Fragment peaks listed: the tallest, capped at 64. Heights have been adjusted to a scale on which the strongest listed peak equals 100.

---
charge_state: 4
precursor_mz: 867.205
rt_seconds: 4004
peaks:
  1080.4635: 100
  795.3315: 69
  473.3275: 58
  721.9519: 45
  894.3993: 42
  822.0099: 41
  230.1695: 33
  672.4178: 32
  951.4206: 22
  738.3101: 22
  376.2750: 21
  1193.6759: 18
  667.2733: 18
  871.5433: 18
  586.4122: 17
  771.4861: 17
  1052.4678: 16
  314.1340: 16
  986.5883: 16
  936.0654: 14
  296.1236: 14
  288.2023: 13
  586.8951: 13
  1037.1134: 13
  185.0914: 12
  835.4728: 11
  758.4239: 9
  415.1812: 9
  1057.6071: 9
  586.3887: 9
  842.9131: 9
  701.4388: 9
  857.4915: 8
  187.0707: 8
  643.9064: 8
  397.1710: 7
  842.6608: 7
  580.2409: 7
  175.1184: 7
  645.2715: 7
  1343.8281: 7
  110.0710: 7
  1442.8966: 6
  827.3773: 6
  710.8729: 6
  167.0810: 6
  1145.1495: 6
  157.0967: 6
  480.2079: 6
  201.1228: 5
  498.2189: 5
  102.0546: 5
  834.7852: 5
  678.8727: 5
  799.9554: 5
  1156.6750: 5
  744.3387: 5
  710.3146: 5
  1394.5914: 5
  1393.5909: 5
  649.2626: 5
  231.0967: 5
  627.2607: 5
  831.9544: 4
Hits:
#1 [TMT6plex]-C[Methylthio]SNSAGVGEPSETTEVTVVGDK[TMT6plex]LDIPK[TMT6plex], 99%
Modifications: a TMT 6/10/11-plex tag on the N-terminus, methylthio (MMTS) blocking on C1, a TMT 6/10/11-plex tag on K22 and a TMT 6/10/11-plex tag on K27
Backbone bonds with an ion: 22 of 26
Taxon: Mus musculus
Measured neutral mass: 3464.791 Da
Matched peaks: 1080.4635 -> b9 | 795.3315 -> b6 | 473.3275 -> y2 | 721.9519 -> y9++ | 894.3993 -> b7 | 822.0099 -> y11++ | 230.1695 -> cleaved tag | 672.4178 -> y8++ | 951.4206 -> b8 | 738.3101 -> b5 | 376.2750 -> y1 | 1193.6759 -> y18++ | 667.2733 -> b4 | 871.5433 -> y12++ | 586.4122 -> y3 | 771.4861 -> y10++ | 1052.4678 -> a9 | 314.1340 -> int EPS | 986.5883 -> y14++ | 936.0654 -> y13++ | 296.1236 -> int EPS-H2O | 586.8951 -> y6++ isotope | 1037.1134 -> y15++ | 185.0914 -> int PS | 415.1812 -> int PSET | 586.3887 -> y6++ | 701.4388 -> y4 | 187.0707 -> int GE | 643.9064 -> y7++ | 580.2409 -> b3 | 645.2715 -> int PSETTE | 1343.8281 -> y8 | 1442.8966 -> y9 | 167.0810 -> int PS-H2O | 1145.1495 -> y17++ | 157.0967 -> int GV | 201.1228 -> int VT | 102.0546 -> immonium E | 710.3146 -> a5 | 1394.5914 -> b12 isotope | 1393.5909 -> b12 | 649.2626 -> b4-H2O | 231.0967 -> int ET

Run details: organism=Mus musculus. Conditions of this sample: strain: C57BL/6J; material: quadriceps muscle; extract: TiO2 phosphopeptide enrichment (acetyl-lysine flow-through); sex: female; mixed groups: young, aged, aged + Corylin, pooled reference. Enzyme: trypsin. Spectrometer: Orbitrap Fusion Lumos.